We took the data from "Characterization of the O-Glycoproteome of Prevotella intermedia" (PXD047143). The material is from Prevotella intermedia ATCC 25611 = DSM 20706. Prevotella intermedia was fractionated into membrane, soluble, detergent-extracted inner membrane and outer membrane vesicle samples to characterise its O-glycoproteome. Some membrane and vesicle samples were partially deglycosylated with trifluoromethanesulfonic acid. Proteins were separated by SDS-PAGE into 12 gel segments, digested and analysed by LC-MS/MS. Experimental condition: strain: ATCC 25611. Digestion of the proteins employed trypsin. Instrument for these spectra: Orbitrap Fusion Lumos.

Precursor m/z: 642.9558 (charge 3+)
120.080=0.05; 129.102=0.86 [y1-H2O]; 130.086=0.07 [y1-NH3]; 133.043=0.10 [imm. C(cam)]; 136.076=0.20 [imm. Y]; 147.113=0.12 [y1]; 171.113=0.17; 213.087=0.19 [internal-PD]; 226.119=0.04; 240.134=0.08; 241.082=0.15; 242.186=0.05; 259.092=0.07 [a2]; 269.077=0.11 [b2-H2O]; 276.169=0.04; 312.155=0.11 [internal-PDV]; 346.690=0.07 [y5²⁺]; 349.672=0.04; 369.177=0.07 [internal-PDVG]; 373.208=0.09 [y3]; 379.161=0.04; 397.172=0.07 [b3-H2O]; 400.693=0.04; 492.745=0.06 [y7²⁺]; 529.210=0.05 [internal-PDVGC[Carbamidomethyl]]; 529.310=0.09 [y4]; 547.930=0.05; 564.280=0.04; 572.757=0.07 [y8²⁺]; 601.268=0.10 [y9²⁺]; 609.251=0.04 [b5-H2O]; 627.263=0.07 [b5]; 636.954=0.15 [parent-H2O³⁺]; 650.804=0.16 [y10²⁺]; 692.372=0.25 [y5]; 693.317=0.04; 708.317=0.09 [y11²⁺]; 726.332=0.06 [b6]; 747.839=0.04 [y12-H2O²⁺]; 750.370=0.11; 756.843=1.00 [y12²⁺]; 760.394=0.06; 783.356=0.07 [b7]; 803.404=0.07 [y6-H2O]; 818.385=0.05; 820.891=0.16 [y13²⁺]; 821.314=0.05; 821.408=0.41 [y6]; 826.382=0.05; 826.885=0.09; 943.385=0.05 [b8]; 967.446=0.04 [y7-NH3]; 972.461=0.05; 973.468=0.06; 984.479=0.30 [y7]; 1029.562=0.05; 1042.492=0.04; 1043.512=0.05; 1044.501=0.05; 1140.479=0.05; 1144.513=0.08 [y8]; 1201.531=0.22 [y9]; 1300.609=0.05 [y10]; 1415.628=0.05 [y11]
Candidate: [Acetyl]-DEKPDVGC[Carbamidomethyl]YEYRPEK, 85%; something else, 15%
Chemical formula: C83H123N21O30S | Monoisotopic mass: 1925.8465 Da | Share of listed intensity explained: 78% | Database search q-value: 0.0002